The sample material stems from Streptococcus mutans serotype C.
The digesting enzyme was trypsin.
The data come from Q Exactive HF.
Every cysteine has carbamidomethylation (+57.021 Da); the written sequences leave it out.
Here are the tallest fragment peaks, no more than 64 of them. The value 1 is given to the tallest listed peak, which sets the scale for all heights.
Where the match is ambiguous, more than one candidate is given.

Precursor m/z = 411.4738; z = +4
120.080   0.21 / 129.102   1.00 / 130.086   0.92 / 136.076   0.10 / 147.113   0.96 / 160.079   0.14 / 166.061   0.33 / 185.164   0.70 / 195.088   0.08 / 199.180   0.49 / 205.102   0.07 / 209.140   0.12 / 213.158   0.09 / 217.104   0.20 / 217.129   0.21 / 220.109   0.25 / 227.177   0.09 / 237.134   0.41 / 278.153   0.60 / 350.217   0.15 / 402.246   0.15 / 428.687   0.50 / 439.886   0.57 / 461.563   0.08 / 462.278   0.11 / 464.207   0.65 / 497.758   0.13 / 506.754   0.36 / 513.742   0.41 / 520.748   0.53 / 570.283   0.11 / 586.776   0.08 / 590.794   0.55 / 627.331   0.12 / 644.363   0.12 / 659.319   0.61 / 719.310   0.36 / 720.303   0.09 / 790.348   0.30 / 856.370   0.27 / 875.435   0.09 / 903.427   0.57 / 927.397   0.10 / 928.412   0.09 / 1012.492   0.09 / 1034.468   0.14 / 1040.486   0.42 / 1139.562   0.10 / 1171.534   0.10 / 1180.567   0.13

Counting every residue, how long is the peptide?
The peptide has 14 residues.

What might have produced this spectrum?
IIVHGENRFDALMK
Estimated probability: 99%

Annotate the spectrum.
129.102 -> y1-H2O, 147.113 -> y1, 130.086 -> y1-NH3, 659.319 -> y11^2, 278.153 -> y2, 439.886 -> y11^3, 590.794 -> y10^2, 199.180 -> a2, 120.080 -> immonium F, 350.217 -> int. IVH, 1180.567 -> y10, 497.758 -> y8^2, 462.278 -> y4, 227.177 -> b2